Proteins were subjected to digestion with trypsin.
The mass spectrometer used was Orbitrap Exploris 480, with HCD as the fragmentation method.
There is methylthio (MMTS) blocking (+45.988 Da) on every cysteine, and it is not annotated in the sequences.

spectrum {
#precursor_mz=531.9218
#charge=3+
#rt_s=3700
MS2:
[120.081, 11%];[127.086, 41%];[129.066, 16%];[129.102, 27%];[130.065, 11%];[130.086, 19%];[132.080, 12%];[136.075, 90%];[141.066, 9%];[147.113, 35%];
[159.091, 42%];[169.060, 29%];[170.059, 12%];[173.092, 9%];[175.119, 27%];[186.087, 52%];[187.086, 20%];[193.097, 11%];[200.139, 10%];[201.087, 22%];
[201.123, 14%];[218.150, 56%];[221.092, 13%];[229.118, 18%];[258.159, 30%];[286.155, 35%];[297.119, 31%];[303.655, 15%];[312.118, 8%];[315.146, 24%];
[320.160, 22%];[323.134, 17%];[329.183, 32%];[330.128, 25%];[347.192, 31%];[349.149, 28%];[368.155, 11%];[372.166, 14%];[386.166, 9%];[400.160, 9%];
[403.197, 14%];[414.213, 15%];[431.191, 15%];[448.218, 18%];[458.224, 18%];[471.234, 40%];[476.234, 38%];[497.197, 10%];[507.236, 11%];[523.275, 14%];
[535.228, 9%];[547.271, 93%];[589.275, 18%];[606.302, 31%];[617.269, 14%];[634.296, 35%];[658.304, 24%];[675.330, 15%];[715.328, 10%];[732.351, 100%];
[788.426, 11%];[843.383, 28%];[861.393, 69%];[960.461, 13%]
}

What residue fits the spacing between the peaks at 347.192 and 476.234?
The residue mass of glutamate (E) is 129.043, which matches the gap of 129.042.

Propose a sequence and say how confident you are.
VWQGYVEGQAEEAK
Conf.: 0.99

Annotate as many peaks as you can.
m/z 147.11: y1
m/z 218.15: y2
m/z 347.19: y3
m/z 476.23: y4
m/z 547.27: y5
m/z 675.33: y6
m/z 732.35: y7
m/z 861.39: y8
m/z 960.46: y9
m/z 286.16: b2
m/z 414.21: b3
m/z 471.23: b4
m/z 634.30: b5
m/z 129.10: y1-H2O
m/z 130.09: y1-NH3
m/z 200.14: y2-H2O
m/z 201.12: y2-NH3
m/z 329.18: y3-H2O
m/z 458.22: y4-H2O
m/z 658.30: y6-NH3
m/z 715.33: y7-NH3
m/z 843.38: y8-H2O
m/z 617.27: b5-NH3
m/z 258.16: a2
m/z 606.30: a5
m/z 173.09: internal AE-CO
m/z 186.09: internal QG
m/z 193.10: internal GY-CO
m/z 201.09: internal AE
m/z 221.09: internal GY
m/z 229.12: internal VE
m/z 312.12: internal AEE-H2O
m/z 315.15: internal WQ
m/z 320.16: internal GYV
m/z 330.13: internal AEE
m/z 349.15: internal QGY
m/z 372.17: internal WQG
m/z 386.17: internal EGQA
m/z 448.22: internal QGYV
m/z 535.23: internal WQGY
m/z 136.08: immonium Y
m/z 159.09: immonium W

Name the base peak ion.
You are looking at y7 at m/z 732.351, which corresponds to the last 7 residues (GQAEEAK), charge 1+.

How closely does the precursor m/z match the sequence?
The theoretical m/z is 531.9230, which gives an error of -2.2 ppm.

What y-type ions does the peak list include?
y1, y2, y3, y4, y5, y6, y7, y8 and y9.

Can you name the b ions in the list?
b2, b3, b4 and b5.